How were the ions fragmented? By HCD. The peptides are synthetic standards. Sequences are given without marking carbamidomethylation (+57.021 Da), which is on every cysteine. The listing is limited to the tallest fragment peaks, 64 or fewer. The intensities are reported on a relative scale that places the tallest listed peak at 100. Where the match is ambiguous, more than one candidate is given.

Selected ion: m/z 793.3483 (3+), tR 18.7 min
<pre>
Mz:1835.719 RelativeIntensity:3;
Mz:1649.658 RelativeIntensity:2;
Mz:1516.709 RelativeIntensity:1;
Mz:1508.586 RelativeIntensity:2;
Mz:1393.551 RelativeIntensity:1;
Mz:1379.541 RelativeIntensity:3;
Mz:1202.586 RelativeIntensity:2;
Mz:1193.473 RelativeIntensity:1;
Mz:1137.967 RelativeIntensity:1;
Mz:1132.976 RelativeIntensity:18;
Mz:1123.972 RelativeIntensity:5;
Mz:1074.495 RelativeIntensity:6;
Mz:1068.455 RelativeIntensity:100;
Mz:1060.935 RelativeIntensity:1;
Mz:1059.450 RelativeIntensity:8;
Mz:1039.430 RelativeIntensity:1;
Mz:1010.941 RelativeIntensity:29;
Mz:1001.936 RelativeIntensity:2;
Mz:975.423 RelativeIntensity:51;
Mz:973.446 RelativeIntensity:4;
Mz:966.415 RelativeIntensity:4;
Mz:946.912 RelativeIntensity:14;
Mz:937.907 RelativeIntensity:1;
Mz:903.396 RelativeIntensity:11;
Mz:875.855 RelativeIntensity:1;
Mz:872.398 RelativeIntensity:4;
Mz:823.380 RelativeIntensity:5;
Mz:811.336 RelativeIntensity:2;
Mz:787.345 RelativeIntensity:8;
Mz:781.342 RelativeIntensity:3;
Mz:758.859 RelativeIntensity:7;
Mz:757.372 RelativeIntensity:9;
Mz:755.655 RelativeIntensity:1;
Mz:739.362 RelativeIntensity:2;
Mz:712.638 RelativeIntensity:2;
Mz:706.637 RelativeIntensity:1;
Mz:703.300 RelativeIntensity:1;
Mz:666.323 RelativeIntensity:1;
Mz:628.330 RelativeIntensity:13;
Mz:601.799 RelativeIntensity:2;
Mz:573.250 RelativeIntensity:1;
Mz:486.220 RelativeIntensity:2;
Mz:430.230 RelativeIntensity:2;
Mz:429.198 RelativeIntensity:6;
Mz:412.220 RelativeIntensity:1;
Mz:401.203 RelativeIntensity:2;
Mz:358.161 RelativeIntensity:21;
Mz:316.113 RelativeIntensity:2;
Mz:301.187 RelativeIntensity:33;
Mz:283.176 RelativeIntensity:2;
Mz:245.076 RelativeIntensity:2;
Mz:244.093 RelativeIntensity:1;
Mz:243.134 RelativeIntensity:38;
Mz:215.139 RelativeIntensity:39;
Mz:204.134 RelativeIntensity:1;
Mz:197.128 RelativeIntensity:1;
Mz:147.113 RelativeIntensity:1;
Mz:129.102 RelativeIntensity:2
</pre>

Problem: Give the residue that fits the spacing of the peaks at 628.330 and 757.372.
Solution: For a gap of 129.042, the match is glutamate (E), with residue mass 129.043.

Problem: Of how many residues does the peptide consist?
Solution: It contains 22 residues.

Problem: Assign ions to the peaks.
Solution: 147.113 y1 | 204.134 y2 | 301.187 y3 | 430.230 y4 | 628.330 y6 | 757.372 y7 | 872.398 y8 | 973.446 y9 | 1074.495 y10 | 1202.586 y11 | 601.799 y11²⁺ | 666.323 y12²⁺ | 1516.709 y14 | 758.859 y14²⁺ | 823.380 y15²⁺ | 903.396 y16²⁺ | 946.912 y17²⁺ | 975.423 y18²⁺ | 1010.941 y19²⁺ | 1068.455 y20²⁺ | 712.638 y20³⁺ | 1132.976 y21²⁺ | 755.655 y21³⁺ | 243.134 b2 | 358.161 b3 | 429.198 b4 | 486.220 b5 | 573.250 b6 | 703.300 b13²⁺ | 811.336 b15²⁺ | 875.855 b16²⁺ | 1039.430 b19²⁺ | 129.102 y1-H2O | 283.176 y3-H2O | 412.220 y4-H2O | 739.362 y7-H2O | 937.907 y17-H2O²⁺ | 966.415 y18-H2O²⁺ | 1001.936 y19-H2O²⁺ | 1059.450 y20-H2O²⁺ | 1123.972 y21-H2O²⁺ | 215.139 a2 | 401.203 a4 | 787.345 precursor-H2O³⁺ | 244.093 internal DAG | 245.076 internal ED | 316.113 internal EDA

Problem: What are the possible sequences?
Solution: LEDAGSCEGQEKTTDEPTEPGK [near certain]